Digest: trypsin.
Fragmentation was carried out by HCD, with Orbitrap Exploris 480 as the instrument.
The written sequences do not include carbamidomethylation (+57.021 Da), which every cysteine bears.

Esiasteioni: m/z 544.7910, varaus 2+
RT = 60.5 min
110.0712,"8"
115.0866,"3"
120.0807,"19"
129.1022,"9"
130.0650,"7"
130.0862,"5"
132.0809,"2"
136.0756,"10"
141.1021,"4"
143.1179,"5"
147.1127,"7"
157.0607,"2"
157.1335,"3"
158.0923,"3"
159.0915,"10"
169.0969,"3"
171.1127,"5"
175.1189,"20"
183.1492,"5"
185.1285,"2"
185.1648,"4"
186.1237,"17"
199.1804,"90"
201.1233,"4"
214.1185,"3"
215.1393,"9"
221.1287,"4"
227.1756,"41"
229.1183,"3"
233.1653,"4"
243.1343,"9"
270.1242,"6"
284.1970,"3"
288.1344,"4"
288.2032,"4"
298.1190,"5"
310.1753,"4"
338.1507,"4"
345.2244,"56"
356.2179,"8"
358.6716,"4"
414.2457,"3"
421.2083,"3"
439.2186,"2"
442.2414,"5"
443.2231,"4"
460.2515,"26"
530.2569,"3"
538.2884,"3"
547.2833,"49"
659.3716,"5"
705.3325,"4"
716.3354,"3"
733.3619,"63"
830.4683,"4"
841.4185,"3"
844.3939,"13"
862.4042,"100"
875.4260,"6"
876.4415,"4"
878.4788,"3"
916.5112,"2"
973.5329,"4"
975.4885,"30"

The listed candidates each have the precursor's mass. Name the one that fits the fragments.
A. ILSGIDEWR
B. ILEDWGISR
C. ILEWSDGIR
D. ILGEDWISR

Choice C, ILEWSDGIR. b and y ions that find a matching peak: 4 for A, 6 for B, 10 for C and 5 for D.

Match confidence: firm
Identified fragments:
* 143.12 = GI-CO internal
* 158.09 = y(1)-NH3
* 159.09 = imm(W)
* 171.11 = GI internal
* 175.12 = y(1)
* 199.18 = a(2)
* 215.14 = LE-CO internal
* 227.18 = b(2)
* 243.13 = LE internal
* 288.20 = y(2)
* 345.22 = y(3)
* 356.22 = b(3)
* 358.67 = y(6)-NH3++
* 442.24 = y(4)-H2O
* 443.22 = y(4)-NH3
* 460.25 = y(4)
* 530.26 = y(5)-NH3
* 547.28 = y(5)
* 716.34 = y(6)-NH3
* 733.36 = y(6)
* 844.39 = y(7)-H2O
* 862.40 = y(7)
* 975.49 = y(8)